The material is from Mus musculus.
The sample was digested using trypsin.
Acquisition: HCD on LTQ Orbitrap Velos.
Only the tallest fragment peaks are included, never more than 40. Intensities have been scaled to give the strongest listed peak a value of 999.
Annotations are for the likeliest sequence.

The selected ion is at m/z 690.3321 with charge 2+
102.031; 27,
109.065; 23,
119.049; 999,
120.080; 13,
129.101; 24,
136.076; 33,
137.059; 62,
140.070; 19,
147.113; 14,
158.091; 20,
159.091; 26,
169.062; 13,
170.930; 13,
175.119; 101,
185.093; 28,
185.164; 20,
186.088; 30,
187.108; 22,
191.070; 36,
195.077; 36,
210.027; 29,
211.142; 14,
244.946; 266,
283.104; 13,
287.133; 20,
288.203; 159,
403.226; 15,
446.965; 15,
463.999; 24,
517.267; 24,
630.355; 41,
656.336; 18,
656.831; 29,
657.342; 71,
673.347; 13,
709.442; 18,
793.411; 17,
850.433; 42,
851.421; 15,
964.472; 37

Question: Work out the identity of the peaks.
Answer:
175.119	y1
288.203	y2
403.226	y3
517.267	y4
630.355	y5
793.411	y6
850.433	y7
964.472	y8
158.091	y1-NH3
287.133	internal-TGQ
136.076	Y immonium

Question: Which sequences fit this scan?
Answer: ETGQNGYLNDIR (99%)

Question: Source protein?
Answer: R3H domain-containing protein 2 (R3hdm2, Q80TM6), residues 302 to 313.

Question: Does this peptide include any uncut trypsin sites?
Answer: None.